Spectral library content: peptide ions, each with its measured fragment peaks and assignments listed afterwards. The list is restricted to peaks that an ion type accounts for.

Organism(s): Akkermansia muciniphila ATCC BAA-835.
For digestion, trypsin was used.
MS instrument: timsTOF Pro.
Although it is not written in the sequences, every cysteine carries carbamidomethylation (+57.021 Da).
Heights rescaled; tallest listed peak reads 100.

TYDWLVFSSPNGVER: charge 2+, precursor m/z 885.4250
380.145|11 (b3),
566.225|63 (b4),
661.289|23 (b5-18),
671.343|100 (y6),
679.307|51 (b5),
758.371|57 (y7),
760.372|11 (b6-18),
778.367|32 (b6),
845.402|91 (y8),
876.913|15 (prec-17^2),
925.440|55 (b7),
992.489|61 (y9),
1074.517|11 (y10-17),
1091.536|44 (y10)
Confidence in the match: 99%

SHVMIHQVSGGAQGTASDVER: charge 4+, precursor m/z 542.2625
225.097|7 (b2),
324.166|24 (b3),
403.230|26 (y3),
417.209|21 (b7^2),
455.207|17 (b4),
481.724|5 (y9^2),
518.254|32 (y4),
558.274|5 (b11-18^2),
602.798|30 (b12^2),
605.287|92 (y5),
666.826|8 (b13^2),
676.325|63 (y6),
677.351|5 (a6),
695.339|10 (b14^2),
705.346|29 (b6),
736.857|7 (b15-18^2),
777.372|9 (y7),
815.388|8 (b7-18),
816.377|18 (b7-17),
834.392|36 (y8),
932.477|7 (b8),
1059.515|14 (b10-17),
1115.531|13 (b11-18),
1133.550|100 (b11),
1333.641|15 (y14)
Confidence in the match: 99%

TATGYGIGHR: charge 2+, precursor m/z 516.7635
221.090|2 (internal GY),
312.176|5 (y2),
351.686|2 (y6^2),
369.199|28 (y3),
421.714|6 (y8-18^2),
457.726|3 (y9-17^2),
465.254|4 (y4-17),
476.215|9 (b5-18),
482.280|3 (y4),
494.221|5 (b5),
507.760|7 (prec-18^2),
522.276|3 (y5-17),
533.228|3 (b6-18),
539.301|76 (y5),
551.242|5 (b6),
702.368|18 (y6),
742.353|4 (y7-17),
759.386|65 (y7),
860.434|100 (y8),
931.463|16 (y9)
Confidence in the match: 99%